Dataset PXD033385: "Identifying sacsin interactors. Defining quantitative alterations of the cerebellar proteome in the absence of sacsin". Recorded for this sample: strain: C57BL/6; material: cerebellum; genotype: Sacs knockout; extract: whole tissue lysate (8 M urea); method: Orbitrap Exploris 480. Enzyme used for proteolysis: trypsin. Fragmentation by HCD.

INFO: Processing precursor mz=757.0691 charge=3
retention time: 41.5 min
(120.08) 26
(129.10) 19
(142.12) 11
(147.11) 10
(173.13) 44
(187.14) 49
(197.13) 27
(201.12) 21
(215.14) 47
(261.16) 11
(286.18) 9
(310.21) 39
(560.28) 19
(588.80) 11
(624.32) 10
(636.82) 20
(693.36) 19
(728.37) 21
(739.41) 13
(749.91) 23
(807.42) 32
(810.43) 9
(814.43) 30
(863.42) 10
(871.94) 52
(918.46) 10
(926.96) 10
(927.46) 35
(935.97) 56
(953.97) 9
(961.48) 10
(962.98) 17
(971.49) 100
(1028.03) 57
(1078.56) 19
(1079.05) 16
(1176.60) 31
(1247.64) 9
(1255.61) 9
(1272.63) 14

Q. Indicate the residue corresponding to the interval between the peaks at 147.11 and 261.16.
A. Spacing 114.05 -> asparagine (N), residue mass 114.04.

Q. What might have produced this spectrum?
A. LTLAQEDLISNRNQIGNQNK
Match confidence: 0.99
Also possible: none found

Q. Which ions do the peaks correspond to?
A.
y1-H2O 129.10
y1 147.11
int(IS-CO) 173.13
a2 187.14
b2-H2O 197.13
int(IS) 201.12
b2 215.14
y2 261.16
int(TLA) 286.18
b3-H2O 310.21
y5 560.28
y11²⁺ 636.82
y12²⁺ 693.36
y13²⁺ 749.91
y14²⁺ 807.42
y15-NH3²⁺ 863.42
y15²⁺ 871.94
y16-H2O²⁺ 926.96
y16-NH3²⁺ 927.46
y16²⁺ 935.97
y17-NH3²⁺ 962.98
y17²⁺ 971.49
y18²⁺ 1028.03
y19²⁺ 1078.56
y11-NH3 1255.61
y11 1272.63

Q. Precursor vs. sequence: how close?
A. The expected m/z is 757.0680, making the error +1.4 ppm.

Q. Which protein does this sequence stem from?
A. Early endosome antigen 1 (Eea1, Q8BL66, Mus musculus), residues 1056 to 1075.

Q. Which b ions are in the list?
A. b2.

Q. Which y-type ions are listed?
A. y1, y2, y5, y11, y12, y13, y14, y15, y16, y17, y18 and y19.